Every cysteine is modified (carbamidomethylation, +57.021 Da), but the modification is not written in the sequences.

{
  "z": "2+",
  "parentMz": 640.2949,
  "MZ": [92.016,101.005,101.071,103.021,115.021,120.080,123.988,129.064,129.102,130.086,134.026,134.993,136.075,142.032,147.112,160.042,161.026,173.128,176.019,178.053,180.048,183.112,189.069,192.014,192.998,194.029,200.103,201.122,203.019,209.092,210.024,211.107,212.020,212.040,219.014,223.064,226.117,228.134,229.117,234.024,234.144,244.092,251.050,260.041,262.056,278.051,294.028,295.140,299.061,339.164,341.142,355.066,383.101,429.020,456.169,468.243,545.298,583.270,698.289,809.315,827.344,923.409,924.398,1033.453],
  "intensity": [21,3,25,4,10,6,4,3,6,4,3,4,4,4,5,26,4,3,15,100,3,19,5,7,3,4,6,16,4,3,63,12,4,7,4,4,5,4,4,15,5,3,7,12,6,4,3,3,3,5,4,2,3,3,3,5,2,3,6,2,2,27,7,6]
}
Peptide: EVQPQDDSFSK
Certainty: 0.99
Modified residues: none; Precursor error: +1.9 ppm; Protein: Predicted gene, 50092 (Gm50092, A0A3Q4EGK1); Protein positions: 544-554; Organism: Mus musculus; Residues the ladder does not order: E1-V2, P4-Q5, S8-F9
Fragment assignments: imm(Q) (101.071); imm(F) (120.080); y1-H2O (129.102); y1-NH3 (130.086); y1 (147.112); a2 (201.122); b2-H2O (211.107); b2 (229.117); y2 (234.144); b3-H2O (339.164); y6-NH3++ (341.142); y4 (468.243); y5 (583.270); y6 (698.289); y8 (923.409); y9-H2O (1033.453)

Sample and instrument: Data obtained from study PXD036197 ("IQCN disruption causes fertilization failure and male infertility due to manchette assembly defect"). The sample was prepared from Mus musculus. Conditions of this sample: strain: C57BL/6J; material: testis; time: 8 weeks of age; extract: calmodulin immunoprecipitation eluate. The proteins were cleaved with trypsin. Instrument = Q Exactive HF. Note that fragments of known charge are reported as if singly charged.